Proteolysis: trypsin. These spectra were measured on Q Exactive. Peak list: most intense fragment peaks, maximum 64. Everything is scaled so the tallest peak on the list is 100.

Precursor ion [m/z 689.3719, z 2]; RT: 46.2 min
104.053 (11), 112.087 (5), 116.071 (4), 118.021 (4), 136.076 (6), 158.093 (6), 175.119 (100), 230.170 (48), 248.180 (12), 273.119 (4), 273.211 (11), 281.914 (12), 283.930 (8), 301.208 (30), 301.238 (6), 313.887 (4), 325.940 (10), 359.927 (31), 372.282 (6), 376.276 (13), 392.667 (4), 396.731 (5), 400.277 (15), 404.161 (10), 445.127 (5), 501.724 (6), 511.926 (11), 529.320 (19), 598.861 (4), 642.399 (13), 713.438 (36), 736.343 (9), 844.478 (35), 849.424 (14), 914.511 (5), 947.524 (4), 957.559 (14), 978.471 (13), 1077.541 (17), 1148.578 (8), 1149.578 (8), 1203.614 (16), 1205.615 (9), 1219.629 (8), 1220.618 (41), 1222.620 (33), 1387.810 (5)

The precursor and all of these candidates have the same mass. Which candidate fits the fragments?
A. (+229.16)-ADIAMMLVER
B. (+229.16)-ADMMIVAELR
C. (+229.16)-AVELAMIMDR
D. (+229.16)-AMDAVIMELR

Answer: C
Matches (b and y ions) = 6 for A, 4 for B, 13 for C and 4 for D.

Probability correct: 99%
Peaks accounted for: M immonium 104.053, R-NH3 immonium 112.087, y1-NH3 158.093, y1 175.119, cleaved tag 230.170, y2-NH3 273.119, a1 273.211, b1 301.208, a2 372.282, b2 400.277, y3-NH3 404.161, b3 529.320, b4 642.399, b5 713.438, y6 736.343, b6 844.478, y7 849.424, b7 957.559, y8 978.471, y9 1077.541, b9 1203.614